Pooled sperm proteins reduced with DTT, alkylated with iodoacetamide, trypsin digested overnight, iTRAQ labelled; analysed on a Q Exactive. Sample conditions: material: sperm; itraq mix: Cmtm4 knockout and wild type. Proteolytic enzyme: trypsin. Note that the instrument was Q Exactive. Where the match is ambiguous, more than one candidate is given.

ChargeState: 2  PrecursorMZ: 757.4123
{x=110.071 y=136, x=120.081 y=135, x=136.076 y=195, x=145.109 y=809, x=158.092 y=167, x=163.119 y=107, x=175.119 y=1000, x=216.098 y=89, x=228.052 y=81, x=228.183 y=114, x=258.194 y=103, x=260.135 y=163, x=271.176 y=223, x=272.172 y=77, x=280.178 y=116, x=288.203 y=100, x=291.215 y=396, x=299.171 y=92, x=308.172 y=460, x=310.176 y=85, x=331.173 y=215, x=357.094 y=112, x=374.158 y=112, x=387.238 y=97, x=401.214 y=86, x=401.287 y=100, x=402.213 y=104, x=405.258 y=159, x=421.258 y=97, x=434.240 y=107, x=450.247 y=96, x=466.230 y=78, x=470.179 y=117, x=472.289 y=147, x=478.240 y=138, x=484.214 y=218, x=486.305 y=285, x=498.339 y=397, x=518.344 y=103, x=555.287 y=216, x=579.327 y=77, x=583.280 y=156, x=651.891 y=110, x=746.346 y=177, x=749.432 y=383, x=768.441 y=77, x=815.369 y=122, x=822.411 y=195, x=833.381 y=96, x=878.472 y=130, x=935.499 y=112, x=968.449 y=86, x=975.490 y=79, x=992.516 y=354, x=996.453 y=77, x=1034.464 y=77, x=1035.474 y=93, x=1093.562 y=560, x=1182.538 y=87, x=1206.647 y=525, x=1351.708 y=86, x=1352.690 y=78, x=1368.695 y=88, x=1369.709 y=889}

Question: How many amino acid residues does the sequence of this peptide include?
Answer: The peptide has 11 residues.

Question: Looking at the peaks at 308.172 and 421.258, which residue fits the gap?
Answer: Spacing 113.086 -> leucine or isoleucine (L/I), residue mass 113.084.

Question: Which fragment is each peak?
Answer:
  136.08 Imm-Y
  145.11 whole tag
  158.09 y1-17
  175.12 y1
  271.18 y2-17
  280.18 a1
  288.20 y2
  299.17 GIQ internal
  308.17 b1
  421.26 b2
  434.24 y3-17
  579.33 y4
  749.43 y6
  822.41 b6
  878.47 y7
  935.50 b7
  975.49 y8-17
  992.52 y8
  1093.56 y9
  1206.65 y10

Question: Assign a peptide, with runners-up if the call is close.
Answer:
1. (itraq4)-YLTNEGIQYLR (99%)

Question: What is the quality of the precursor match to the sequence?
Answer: m/z (calc) = 757.4102; error = +2.8 ppm.

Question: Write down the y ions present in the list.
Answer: y1, y2, y4, y6, y7, y8, y9 and y10.

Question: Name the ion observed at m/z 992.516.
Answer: m/z 992.516: y8, the last 8 residues (NEGIQYLR), charge 1+.

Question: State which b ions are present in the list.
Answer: b1, b2, b6 and b7.